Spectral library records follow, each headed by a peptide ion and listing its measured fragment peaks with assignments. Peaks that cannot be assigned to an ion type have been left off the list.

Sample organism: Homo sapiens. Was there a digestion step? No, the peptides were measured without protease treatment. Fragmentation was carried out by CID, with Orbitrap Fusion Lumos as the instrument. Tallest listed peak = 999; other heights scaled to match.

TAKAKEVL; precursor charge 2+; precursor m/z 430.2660
145.097=234 "a2+"
173.092=248 "b2+"
335.709=301 "y6-NH3++"
344.223=999 "y6++"
355.713=161 "b7-H2O++"
364.718=969 "b7++"
379.742=180 "y7++"
500.317=196 "b5+"
559.345=517 "y5+"
611.352=197 "b6-H2O+"
629.359=169 "b6+"
687.439=568 "y6+"
728.429=260 "b7+"
Confidence: 0.99

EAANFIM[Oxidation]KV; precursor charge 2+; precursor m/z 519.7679
246.181=532 "y2+"
368.156=435 "b4-H2O+"
393.216=689 "y3+"
452.223=999 "b8-H2O++"
461.229=393 "b8++"
628.310=363 "b6-H2O+"
653.369=558 "y5+"
767.412=420 "y6+"
775.344=647 "b7-H2O+"
903.439=458 "b8-H2O+"
Confidence: 0.99

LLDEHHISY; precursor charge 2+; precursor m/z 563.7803
182.081=103 "y1+"
199.180=247 "a2+"
227.175=124 "b2+"
269.113=524 "y2+"
342.202=106 "b3+"
429.726=183 "b7++"
450.696=203 "y7++"
464.237=344 "b8-H2O++"
473.242=999 "b8++"
507.238=190 "y8++"
519.254=108 "y4+"
554.777=95 "prec-H2O++"
555.275=107 "prec-H2O++ iso1"
608.300=103 "b5+"
656.314=183 "y5+"
745.363=515 "b6+"
785.358=136 "y6+"
840.435=89 "b7-H2O+"
858.446=999 "b7+"
882.375=100 "y7-H2O+"
900.384=902 "y7+"
945.479=122 "b8+"
Confidence: 0.99